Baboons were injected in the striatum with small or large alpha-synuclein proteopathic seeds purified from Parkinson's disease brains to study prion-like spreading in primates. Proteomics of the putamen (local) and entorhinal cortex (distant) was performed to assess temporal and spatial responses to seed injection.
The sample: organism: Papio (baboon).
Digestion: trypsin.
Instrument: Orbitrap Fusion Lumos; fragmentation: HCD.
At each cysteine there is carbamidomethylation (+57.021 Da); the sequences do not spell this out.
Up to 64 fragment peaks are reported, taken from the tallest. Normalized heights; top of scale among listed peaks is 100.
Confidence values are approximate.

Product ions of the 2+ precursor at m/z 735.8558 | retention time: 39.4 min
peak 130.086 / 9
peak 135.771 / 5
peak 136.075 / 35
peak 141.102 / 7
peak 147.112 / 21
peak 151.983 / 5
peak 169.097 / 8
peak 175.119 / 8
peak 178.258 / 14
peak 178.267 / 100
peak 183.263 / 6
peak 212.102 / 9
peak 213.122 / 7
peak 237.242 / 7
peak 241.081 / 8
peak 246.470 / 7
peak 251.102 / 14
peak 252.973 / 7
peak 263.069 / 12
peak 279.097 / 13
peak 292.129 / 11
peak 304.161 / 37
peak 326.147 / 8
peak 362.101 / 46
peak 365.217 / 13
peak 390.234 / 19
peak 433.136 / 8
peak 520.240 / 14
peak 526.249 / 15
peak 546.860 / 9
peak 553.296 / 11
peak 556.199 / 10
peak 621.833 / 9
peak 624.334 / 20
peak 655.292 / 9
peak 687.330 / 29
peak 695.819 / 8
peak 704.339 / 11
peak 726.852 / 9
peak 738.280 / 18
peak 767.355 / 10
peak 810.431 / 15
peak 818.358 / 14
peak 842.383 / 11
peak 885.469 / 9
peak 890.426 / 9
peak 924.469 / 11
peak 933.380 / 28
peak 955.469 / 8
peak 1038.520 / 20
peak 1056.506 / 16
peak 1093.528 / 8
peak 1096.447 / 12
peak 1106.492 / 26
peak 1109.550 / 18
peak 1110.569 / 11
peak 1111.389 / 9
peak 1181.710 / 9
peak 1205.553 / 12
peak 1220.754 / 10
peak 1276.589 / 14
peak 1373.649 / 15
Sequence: PPAVSEADLATDER
Confidence: high, 99%
Modified residues: none
Chemical formula: C61H99N17O25
Precursor error: -1.9 ppm
Intensity explained: 22%
Cleavages seen: 9 of 13
Protein: Microtubule-associated protein (MAP2, A0A8I5R684)
Location: 1258-1271
Termini: one end was not made by the enzyme
Assignments:
peak 130.086 / 9 unknown
peak 135.771 / 5 unknown
peak 136.075 / 35 unknown
peak 141.102 / 7 unknown
peak 147.112 / 21 unknown
peak 151.983 / 5 unknown
peak 169.097 / 8 unknown
peak 175.119 / 8 y1
peak 178.258 / 14 unknown
peak 178.267 / 100 unknown
peak 183.263 / 6 unknown
peak 212.102 / 9 unknown
peak 213.122 / 7 unknown
peak 237.242 / 7 unknown
peak 241.081 / 8 unknown
peak 246.470 / 7 unknown
peak 251.102 / 14 unknown
peak 252.973 / 7 unknown
peak 263.069 / 12 unknown
peak 279.097 / 13 unknown
peak 292.129 / 11 unknown
peak 304.161 / 37 y2
peak 326.147 / 8 unknown
peak 362.101 / 46 unknown
peak 365.217 / 13 b4
peak 390.234 / 19 unknown
peak 433.136 / 8 unknown
peak 520.240 / 14 y4
peak 526.249 / 15 unknown
peak 546.860 / 9 unknown
peak 553.296 / 11 unknown
peak 556.199 / 10 unknown
peak 621.833 / 9 unknown
peak 624.334 / 20 unknown
peak 655.292 / 9 unknown
peak 687.330 / 29 y13++
peak 695.819 / 8 unknown
peak 704.339 / 11 unknown
peak 726.852 / 9 precursor-H2O++
peak 738.280 / 18 unknown
peak 767.355 / 10 b8
peak 810.431 / 15 unknown
peak 818.358 / 14 unknown
peak 842.383 / 11 unknown
peak 885.469 / 9 unknown
peak 890.426 / 9 y8
peak 924.469 / 11 unknown
peak 933.380 / 28 unknown
peak 955.469 / 8 unknown
peak 1038.520 / 20 unknown
peak 1056.506 / 16 unknown
peak 1093.528 / 8 unknown
peak 1096.447 / 12 unknown
peak 1106.492 / 26 y10
peak 1109.550 / 18 unknown
peak 1110.569 / 11 unknown
peak 1111.389 / 9 unknown
peak 1181.710 / 9 unknown
peak 1205.553 / 12 y11
peak 1220.754 / 10 unknown
peak 1276.589 / 14 y12
peak 1373.649 / 15 y13